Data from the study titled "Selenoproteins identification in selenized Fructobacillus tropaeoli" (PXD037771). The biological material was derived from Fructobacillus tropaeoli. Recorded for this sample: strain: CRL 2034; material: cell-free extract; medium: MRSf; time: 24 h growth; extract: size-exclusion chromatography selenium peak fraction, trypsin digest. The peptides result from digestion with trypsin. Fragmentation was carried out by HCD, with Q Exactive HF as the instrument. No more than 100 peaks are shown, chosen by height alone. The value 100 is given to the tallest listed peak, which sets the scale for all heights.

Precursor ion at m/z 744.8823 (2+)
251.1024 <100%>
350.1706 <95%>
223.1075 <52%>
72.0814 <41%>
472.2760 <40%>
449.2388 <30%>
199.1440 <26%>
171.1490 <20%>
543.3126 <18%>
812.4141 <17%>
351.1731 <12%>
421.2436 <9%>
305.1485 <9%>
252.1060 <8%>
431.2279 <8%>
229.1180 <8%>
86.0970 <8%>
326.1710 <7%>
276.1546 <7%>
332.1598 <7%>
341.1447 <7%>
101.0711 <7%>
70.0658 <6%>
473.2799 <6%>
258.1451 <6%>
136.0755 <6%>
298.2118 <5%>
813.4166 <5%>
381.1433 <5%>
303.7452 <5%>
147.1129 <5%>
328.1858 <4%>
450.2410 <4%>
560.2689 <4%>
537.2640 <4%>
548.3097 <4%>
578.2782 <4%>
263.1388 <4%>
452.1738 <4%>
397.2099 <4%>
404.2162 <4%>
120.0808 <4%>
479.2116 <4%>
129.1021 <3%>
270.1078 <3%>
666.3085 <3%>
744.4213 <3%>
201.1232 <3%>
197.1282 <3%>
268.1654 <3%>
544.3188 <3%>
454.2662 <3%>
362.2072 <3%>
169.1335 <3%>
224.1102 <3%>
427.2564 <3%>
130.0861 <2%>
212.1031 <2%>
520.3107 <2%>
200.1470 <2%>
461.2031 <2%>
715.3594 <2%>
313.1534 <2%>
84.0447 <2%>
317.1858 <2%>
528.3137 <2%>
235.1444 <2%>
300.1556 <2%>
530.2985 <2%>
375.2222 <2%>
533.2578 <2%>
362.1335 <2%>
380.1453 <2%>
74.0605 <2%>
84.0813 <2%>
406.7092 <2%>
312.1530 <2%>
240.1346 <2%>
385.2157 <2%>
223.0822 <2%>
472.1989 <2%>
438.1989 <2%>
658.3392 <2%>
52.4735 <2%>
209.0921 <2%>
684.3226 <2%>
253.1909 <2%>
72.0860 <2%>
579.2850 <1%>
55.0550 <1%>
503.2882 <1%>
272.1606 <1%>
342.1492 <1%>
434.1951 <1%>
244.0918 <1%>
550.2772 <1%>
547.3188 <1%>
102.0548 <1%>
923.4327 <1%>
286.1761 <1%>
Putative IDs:
- SYVVVEPGDAPVEK - very strong, 99%
Mods: none
Molecular formula: C67H105N15O23
Calculated monoisotopic mass: 1487.7508 Da
Bonds covered: 12 of 13
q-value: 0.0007
Taxon: Fructobacillus tropaeoli
Precursor neutral mass: 1487.750 Da
Assignments: immonium P 70.0658, immonium V 72.0814, immonium E-H2O 84.0447, immonium K-NH3 84.0813, immonium E 102.0548, y1-H2O 129.1021, y1-NH3 130.0861, immonium Y 136.0755, y1 147.1129, int. PV-CO 169.1335, int. VV-CO 171.1490, int. PV 197.1282, int. VV 199.1440, int. VV 13C 200.1470, int. VE-CO 201.1232, a2 223.1075, a2 13C 224.1102, int. VE 229.1180, int. YV-CO 235.1444, int. GDA 244.0918, b2 251.1024, b2 13C 252.1060, y2-H2O 258.1451, int. YV 263.1388, int. APV 268.1654, int. PGD 270.1078, y2 276.1546, int. VVV 298.2118, int. VEP 326.1710, int. VVE 328.1858, b3-H2O 332.1598, int. PGDA 341.1447, int. PGDA 13C 342.1492, b3 350.1706, b3 13C 351.1731, int. YVV 362.2072, y3 375.2222, int. APVE 397.2099, y8^2 406.7092, a4 421.2436, int. VVVE 427.2564, b4-H2O 431.2279, int. PGDAP 438.1989, b4 449.2388, b4 13C 450.2410, y4-H2O 454.2662, y4 472.2760, y4 13C 473.2799, a5 520.3107, b5-H2O 530.2985, int. PGDAPV 537.2640, y5 543.3126, y5 13C 544.3188, b5 548.3097, y6 658.3392, y7 715.3594, y8 812.4141, y8 13C 813.4166